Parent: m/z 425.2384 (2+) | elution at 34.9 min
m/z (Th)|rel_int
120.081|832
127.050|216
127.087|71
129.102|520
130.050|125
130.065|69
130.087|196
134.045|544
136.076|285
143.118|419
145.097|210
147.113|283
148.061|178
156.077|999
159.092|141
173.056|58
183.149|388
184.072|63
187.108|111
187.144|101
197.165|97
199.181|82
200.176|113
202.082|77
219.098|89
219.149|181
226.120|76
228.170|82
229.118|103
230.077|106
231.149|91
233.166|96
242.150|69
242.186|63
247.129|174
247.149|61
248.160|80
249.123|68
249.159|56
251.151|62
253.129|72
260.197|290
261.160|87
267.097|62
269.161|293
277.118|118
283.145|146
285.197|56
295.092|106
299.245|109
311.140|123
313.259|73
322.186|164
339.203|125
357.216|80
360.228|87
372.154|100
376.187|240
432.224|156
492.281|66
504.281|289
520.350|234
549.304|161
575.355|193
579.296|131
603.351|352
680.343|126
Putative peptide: KVEFVLD
ID confidence: firm
Theoretical neutral mass: 848.4644 Da | Precursor error: -2.5 ppm | Share of listed intensity explained: 28% | Bond coverage: 5 of 6 | Source protein: Acyl-coenzyme A synthetase ACSM2, mitochondrial (Acsm2, Q8K0L3) | Residues: 544-550 | Organism: Mus musculus | Observed mass: 848.462 Da | Peptide ends: one end was not made by the enzyme | Order not fixed by the main ion series: K1-V2
Ion assignments:
- immonium F, 120.081
- y(1), 134.045
- b(5), 603.351
- b(4), 504.281
- VEF internal, 376.187
- a(5), 575.355
- y(2), 247.129
- b(3)-H2O, 339.203
- a(2), 200.176
- y(2)-H2O, 229.118
- FVL internal, 360.228
- b(2), 228.170
- b(3), 357.216

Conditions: Sample from Mus musculus. Kidney mitochondrial membranes (20 µg) digested with trypsin in 0.5% deoxycholate for 48 h; deoxycholate removed by ethyl acetate extraction; nano C18 reverse-phase LC, 84 min gradient; Q Exactive Plus, HCD top-10 DDA, label-free. The digesting enzyme was trypsin. The fragments were produced by HCD.